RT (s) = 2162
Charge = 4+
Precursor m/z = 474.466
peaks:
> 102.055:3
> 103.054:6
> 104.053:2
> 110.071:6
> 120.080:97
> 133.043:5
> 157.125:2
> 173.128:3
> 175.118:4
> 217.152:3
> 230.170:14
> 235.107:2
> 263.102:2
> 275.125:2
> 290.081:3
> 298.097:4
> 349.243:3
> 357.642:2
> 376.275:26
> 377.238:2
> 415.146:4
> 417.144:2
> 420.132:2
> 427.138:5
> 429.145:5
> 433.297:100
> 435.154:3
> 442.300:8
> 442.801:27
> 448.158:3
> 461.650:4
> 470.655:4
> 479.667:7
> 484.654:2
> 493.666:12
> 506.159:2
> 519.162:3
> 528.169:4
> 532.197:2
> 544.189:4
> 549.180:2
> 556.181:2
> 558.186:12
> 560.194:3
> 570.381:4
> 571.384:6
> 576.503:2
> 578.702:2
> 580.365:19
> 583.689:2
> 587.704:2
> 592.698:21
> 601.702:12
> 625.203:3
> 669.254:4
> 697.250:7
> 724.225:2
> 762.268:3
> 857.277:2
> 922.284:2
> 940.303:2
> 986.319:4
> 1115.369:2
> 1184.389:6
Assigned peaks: 376.275 (y1); 433.297 (y2); 217.152 (y2++); 580.365 (y3); 263.102 (b2); 560.194 (b4); 697.250 (b5); 857.277 (b6); 429.145 (b6++); 986.319 (b7); 493.666 (b7++); 1115.369 (b8); 558.186 (b8++); 601.702 (b9++); 549.180 (b8-H2O++); 1184.389 (b9-H2O); 592.698 (b9-H2O++); 235.107 (a2); 532.197 (a4); 669.254 (a5); 275.125 (HH internal); 290.081 (C[+57.0215]E internal); 298.097 (C[+57.0215]H internal); 427.138 (HC[+57.0215]E internal); 435.154 (C[+57.0215]HH internal); 556.181 (HC[+57.0215]EE internal); 102.055 (immonium E); 110.071 (immonium H); 120.080 (immonium F); 133.043 (immonium C(cam)); 230.170 (whole tag)
Rank 1: FDC[+57.0215]HHC[+57.0215]EESLFGK[+229.1629], 0.99
Chemical formula: C79[13C]4H120N21[15N]O25S2
Calculated monoisotopic mass: 1893.8341 Da
Intensity explained: 75%
Neutral mass: 1893.835 Da
Order not shown by the fragments: F1-D2, C3-H4

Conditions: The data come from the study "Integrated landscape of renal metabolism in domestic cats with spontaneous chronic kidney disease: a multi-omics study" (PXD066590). The sample comes from Felis catus. Sample details: material: kidney medulla. Proteolysis was carried out with trypsin. Instrument | Orbitrap Fusion Lumos.